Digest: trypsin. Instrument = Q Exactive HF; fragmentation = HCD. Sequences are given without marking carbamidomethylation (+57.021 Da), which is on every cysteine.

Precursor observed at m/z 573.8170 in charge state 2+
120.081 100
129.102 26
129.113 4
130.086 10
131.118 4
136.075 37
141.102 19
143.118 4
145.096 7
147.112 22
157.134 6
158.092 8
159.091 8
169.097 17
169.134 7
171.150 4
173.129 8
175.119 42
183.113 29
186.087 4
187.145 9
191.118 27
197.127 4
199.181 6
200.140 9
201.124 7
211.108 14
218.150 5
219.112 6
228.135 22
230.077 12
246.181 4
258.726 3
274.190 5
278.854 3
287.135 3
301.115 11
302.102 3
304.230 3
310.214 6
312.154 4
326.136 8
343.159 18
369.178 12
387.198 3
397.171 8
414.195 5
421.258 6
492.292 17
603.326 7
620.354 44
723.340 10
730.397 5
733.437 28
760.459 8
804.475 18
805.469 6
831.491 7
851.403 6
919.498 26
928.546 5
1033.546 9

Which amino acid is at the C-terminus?
The residue is arginine (R).

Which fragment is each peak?
y1 175.12, y2 274.19, y3 421.26, y4 492.29, y5 620.35, y6 733.44, y7 804.48, y8 919.50, y9 1033.55, b2 228.14, b3 343.16, b4 414.20, y1-NH3 158.09, y5-NH3 603.33, b2-NH3 211.11, b3-NH3 326.14, b4-NH3 397.17, a2 200.14, int. AF-CO 191.12, int. AF 219.11, int. ND 230.08, int. NDA 301.12, immonium F 120.08, immonium R 129.11

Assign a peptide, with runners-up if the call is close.
LNDAIQAFVR - confident

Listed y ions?
y1, y2, y3, y4, y5, y6, y7, y8 and y9.